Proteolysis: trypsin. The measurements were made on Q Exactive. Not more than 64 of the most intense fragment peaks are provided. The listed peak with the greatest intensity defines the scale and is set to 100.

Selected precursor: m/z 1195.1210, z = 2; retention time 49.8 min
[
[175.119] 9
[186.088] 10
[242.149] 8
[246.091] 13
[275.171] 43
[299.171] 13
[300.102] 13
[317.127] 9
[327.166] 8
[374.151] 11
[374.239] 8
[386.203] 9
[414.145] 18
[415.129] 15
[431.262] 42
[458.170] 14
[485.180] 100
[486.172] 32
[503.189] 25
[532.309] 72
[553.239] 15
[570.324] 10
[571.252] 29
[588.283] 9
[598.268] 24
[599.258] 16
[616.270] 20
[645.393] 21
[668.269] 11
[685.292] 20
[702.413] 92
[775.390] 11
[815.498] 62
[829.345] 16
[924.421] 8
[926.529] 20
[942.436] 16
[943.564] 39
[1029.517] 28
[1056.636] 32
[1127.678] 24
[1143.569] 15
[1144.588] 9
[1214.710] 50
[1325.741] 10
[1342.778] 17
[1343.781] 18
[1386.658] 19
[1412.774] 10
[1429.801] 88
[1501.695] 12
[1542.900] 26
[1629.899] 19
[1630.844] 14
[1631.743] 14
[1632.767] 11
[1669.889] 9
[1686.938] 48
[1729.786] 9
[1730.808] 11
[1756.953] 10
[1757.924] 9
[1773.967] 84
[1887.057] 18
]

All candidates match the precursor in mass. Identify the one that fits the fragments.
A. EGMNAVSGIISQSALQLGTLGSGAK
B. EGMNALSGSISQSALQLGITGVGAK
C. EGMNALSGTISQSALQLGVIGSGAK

B. Matched b and y ions by option: 4 for A, 18 for B and 8 for C.

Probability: 0.99
Fragment ions: b5-H2O 485.180; y8 702.413; y15 1429.801; y19 1773.967; y6 532.309; y9 815.498; y13 1214.710; y18 1686.938; y3 275.171; y5 431.262; y10 943.564; y11 1056.636; b5 503.189; y12 1127.678; b6-H2O 598.268; y7 645.393; y10-NH3 926.529; b6 616.270; b7-H2O 685.292; y14 M+1 1343.781; y20 1887.057; b4-H2O 414.145; y14 1342.778; b10-H2O 942.436; b9-H2O 829.345; b4-NH3 415.129; internal MN 246.091; internal NAL 299.171; b3-H2O 300.102; internal GMNA 374.151; y19-NH3 1756.953; y14-NH3 1325.741; y15-NH3 1412.774; internal NA 186.088; internal NALS 386.203; internal MNA 317.127; a6 588.283; internal LQ 242.149; y4 374.239